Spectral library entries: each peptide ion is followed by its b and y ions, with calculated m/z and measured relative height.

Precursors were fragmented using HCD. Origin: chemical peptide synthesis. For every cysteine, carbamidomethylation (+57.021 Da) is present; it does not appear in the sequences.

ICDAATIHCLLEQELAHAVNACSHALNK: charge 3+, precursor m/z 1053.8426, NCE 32
1654.76,21 = b14 / 1505.76,16 = y14 / 1397.66,28 = b12 / 1392.68,34 = y13 / 1386.19,13 = y25^2 /
1350.67,21 = y24^2 / 1321.64,50 = y12 / 1315.15,15 = y23^2 / 1289.60,12 = b23^2 / 1268.61,29 = b11 /
1264.63,36 = y22^2 / 1246.08,13 = b22^2 / 1208.09,73 = y21^2 / 1184.58,100 = y11 / 1166.06,15 = b21^2 /
1155.53,26 = b10 / 1139.56,41 = y20^2 / 1130.55,17 = b20^2 / 1113.55,70 = y10 / 1023.99,22 = b18^2 /
1014.48,89 = y9 / 988.47,34 = b17^2 / 919.94,13 = b16^2 / 900.44,50 = y8 / 882.41,47 = b8 /
829.40,45 = y7 / 827.88,49 = b14^2 / 763.36,16 = b13^2 / 753.39,11 = y14^2 / 696.84,12 = y13^2 /
669.37,26 = y6 / 661.33,77 = y12^2 / 632.27,19 = b6 / 592.80,10 = y11^2 / 582.34,18 = y5 /
531.22,16 = b5 / 460.19,33 = b4 / 445.28,54 = y4 / 389.15,71 = b3 / 374.24,49 = y3 /
274.12,54 = b2 / 261.16,63 = y2 / 147.11,20 = y1

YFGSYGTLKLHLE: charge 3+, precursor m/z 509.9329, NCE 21
1073.60,1 = y9 / 910.54,1 = y8 / 853.51,1 = y7 / 752.47,1 = y6 / 682.86,27 = y12^2 /
639.38,1 = y5 / 634.33,2 = b11^2 / 609.33,100 = y11^2 / 580.82,2 = y10^2 / 537.30,2 = y9^2 /
511.29,1 = y4 / 509.26,1 = b9^2 / 455.77,1 = y8^2 / 427.26,1 = y7^2 / 398.20,1 = y3 /
376.74,1 = y6^2 / 368.16,1 = b3 / 311.14,11 = b2 / 261.14,2 = y2 / 148.06,1 = y1

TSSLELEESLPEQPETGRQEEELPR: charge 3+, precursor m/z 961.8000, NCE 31
1348.16,2 = y23^2 / 1304.64,3 = y22^2 / 1248.10,19 = y21^2 / 1214.61,1 = y10 / 1183.58,30 = y20^2 /
1127.04,39 = y19^2 / 1113.56,1 = y9 / 1062.51,33 = y18^2 / 997.99,35 = y17^2 / 976.45,1 = b9 /
954.48,19 = y16^2 / 900.44,1 = y7 / 897.93,100 = y15^2 / 889.41,7 = b8 / 849.41,3 = y14^2 /
784.89,11 = y13^2 / 772.38,1 = y6 / 760.37,3 = b7 / 720.86,16 = y12^2 / 643.34,3 = y5 /
631.33,5 = b6 / 607.81,5 = y10^2 / 557.29,1 = y9^2 / 518.25,9 = b5 / 514.30,5 = y4 /
389.20,5 = b4 / 385.26,8 = y3 / 276.12,6 = b3 / 272.17,5 = y2 / 189.09,4 = b2 /
175.12,3 = y1

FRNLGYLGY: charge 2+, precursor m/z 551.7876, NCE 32
955.50,1 = y8 / 921.49,48 = b8 / 864.47,67 = b7 / 751.39,100 = b6 / 588.33,27 = b5 /
531.30,6 = b4 / 515.25,1 = y4 / 461.25,1 = b8^2 / 432.74,1 = b7^2 / 418.22,4 = b3 /
376.20,2 = b6^2 / 352.19,8 = y3 / 304.18,4 = b2 / 294.67,1 = b5^2 / 239.10,95 = y2 /
182.08,95 = y1

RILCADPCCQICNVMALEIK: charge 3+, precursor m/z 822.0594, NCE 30
1387.63,10 = b11 / 1274.54,9 = b10 / 1190.63,21 = y10 / 1146.49,7 = b9 / 1077.54,52 = y9 /
986.45,27 = b8 / 917.51,18 = y8 / 880.89,14 = b14^2 / 868.40,8 = y14^2 / 826.42,10 = b7 /
803.47,9 = y7 / 729.37,100 = b6 / 704.40,17 = y6 / 694.32,9 = b11^2 / 614.34,15 = b5 /
573.36,12 = y5 / 543.31,7 = b4 / 502.32,15 = y4 / 389.24,14 = y3 / 383.28,13 = b3 /
270.19,6 = b2 / 260.20,16 = y2 / 147.11,16 = y1

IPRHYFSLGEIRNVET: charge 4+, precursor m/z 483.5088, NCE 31
1200.62,2 = b10 / 1014.55,3 = b8 / 901.47,12 = b7 / 841.96,13 = b14^2 / 814.44,7 = b6 /
792.43,65 = b13^2 / 735.40,5 = b12^2 / 667.37,22 = b5 / 657.35,2 = b11^2 / 618.32,4 = y5 /
604.66,6 = b15^3 / 600.81,17 = b10^2 / 561.64,17 = b14^3 / 536.29,21 = b9^2 / 528.62,63 = b13^3 /
507.78,24 = b8^2 / 504.30,43 = b4 / 490.61,9 = b12^3 / 451.24,68 = b7^2 / 407.72,34 = b6^2 /
367.25,6 = b3 / 334.19,26 = b5^2 / 301.16,2 = b7^3 / 252.66,8 = b4^2 / 249.11,1 = y2 /
120.07,100 = y1

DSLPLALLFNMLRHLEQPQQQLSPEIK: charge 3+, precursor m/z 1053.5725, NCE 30
1484.83,5 = b13 / 1450.26,4 = b25^2 / 1424.74,14 = y12 / 1422.28,73 = y24^2 / 1373.76,16 = y23^2 /
1337.21,9 = b23^2 / 1328.73,9 = b12 / 1317.22,36 = y22^2 / 1295.70,14 = y11 / 1293.70,17 = b22^2 /
1281.70,54 = y21^2 / 1237.15,8 = b21^2 / 1225.15,64 = y20^2 / 1215.64,2 = b11 / 1173.13,4 = b20^2 /
1168.61,100 = y19^2 / 1167.64,68 = y10 / 1109.10,5 = b19^2 / 1095.08,26 = y18^2 / 1070.58,4 = y9 /
1045.07,6 = b18^2 / 1038.06,9 = y17^2 / 996.54,39 = b17^2 / 972.54,12 = y16^2 / 970.56,1 = b9 /
942.53,15 = y8 / 932.51,20 = b16^2 / 915.99,12 = y15^2 / 867.99,10 = b15^2 / 837.94,7 = y14^2 /
823.49,7 = b8 / 814.47,11 = y7 / 811.45,11 = b14^2 / 710.41,28 = b7 / 686.41,16 = y6 /
648.35,1 = y11^2 / 597.32,29 = b6 / 584.32,17 = y10^2 / 573.32,39 = y5 / 526.29,11 = b5 /
486.29,76 = y4 / 413.20,25 = b4 / 389.24,2 = y3 / 316.15,13 = b3 / 260.20,29 = y2 /
203.07,25 = b2 / 147.11,13 = y1

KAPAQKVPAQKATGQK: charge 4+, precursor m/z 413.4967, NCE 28
928.52,4 = y9 / 831.47,4 = y8 / 760.43,5 = y7 / 677.89,3 = y13^2 / 632.37,7 = y6 /
624.38,10 = b6 / 578.35,7 = y11^2 / 514.30,12 = y10^2 / 510.30,5 = b10^2 / 508.29,15 = y15^3 /
504.28,19 = y5 / 502.29,2 = b15^3 / 496.29,12 = b5 / 484.62,23 = y14^3 / 464.76,100 = y9^2 /
452.26,2 = y13^3 / 446.27,5 = b9^2 / 433.24,12 = y4 / 416.24,5 = y8^2 / 368.23,3 = b4 /
362.23,10 = b7^2 / 332.19,4 = y3 / 316.69,3 = y6^2 / 310.18,10 = y9^3 / 297.19,3 = b3 /
200.14,4 = b2 / 147.11,9 = y1

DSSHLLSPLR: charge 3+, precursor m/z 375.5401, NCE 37
698.46,33 = y6 / 585.37,40 = y5 / 540.24,8 = b5 / 472.29,49 = y4 / 427.16,16 = b4 /
418.26,4 = y7^2 / 385.26,86 = y3 / 288.20,43 = y2 / 236.65,1 = y4^2 / 203.07,2 = b2 /
193.13,25 = y3^2 / 175.12,100 = y1

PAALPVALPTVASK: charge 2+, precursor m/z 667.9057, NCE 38
982.59,17 = y10 / 885.54,2 = y9 / 786.47,8 = y8 / 715.43,6 = y7 / 620.38,2 = b7 /
602.35,37 = y6 / 505.30,2 = y5 / 491.80,2 = y10^2 / 404.25,4 = y4 / 353.22,7 = b4 /
305.18,6 = y3 / 240.13,100 = b3 / 234.14,3 = y2 / 169.10,37 = b2 / 147.11,5 = y1